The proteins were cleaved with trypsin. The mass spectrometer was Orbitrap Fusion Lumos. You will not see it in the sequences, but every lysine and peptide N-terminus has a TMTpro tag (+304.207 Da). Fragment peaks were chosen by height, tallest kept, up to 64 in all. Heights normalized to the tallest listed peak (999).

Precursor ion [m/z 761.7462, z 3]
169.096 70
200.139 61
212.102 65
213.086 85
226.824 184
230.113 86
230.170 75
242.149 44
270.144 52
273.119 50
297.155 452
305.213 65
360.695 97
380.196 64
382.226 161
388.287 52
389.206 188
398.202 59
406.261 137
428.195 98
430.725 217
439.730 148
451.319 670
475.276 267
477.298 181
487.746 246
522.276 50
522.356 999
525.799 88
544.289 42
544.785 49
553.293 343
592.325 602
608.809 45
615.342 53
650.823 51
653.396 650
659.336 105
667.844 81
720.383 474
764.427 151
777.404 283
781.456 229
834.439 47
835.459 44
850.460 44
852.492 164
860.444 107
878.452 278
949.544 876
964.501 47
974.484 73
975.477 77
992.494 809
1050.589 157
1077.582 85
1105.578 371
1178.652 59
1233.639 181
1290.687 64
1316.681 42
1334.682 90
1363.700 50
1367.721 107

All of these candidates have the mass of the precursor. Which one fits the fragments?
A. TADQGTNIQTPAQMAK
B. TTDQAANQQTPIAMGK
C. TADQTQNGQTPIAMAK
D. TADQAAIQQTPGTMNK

A
Compare the matched b and y ions: 20 for A, 3 for B, 7 for C and 5 for D.

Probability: 99%
Explained peaks:
mz,ion
451.319,y(1)
522.356,y(2)
653.396,y(3)
781.456,y(4)
852.492,y(5)
949.544,y(6)
475.276,y(6)^2+
1050.589,y(7)
525.799,y(7)^2+
1178.652,y(8)
406.261,b(1)
477.298,b(2)
592.325,b(3)
720.383,b(4)
777.404,b(5)
878.452,b(6)
992.494,b(7)
1105.578,b(8)
1233.639,b(9)
1334.682,b(10)
764.427,y(4)-NH3
835.459,y(5)-NH3
860.444,b(6)-H2O
974.484,b(7)-H2O
975.477,b(7)-NH3
1316.681,b(10)-H2O
850.460,a(6)
964.501,a(7)
1077.582,a(8)
169.096,int. PA
212.102,int. QT-H2O
230.113,int. QT
242.149,int. IQ
270.144,int. TPA
273.119,int. GTN
297.155,int. PAQ
398.202,int. QTPA
428.195,int. PAQM
305.213,cleaved tag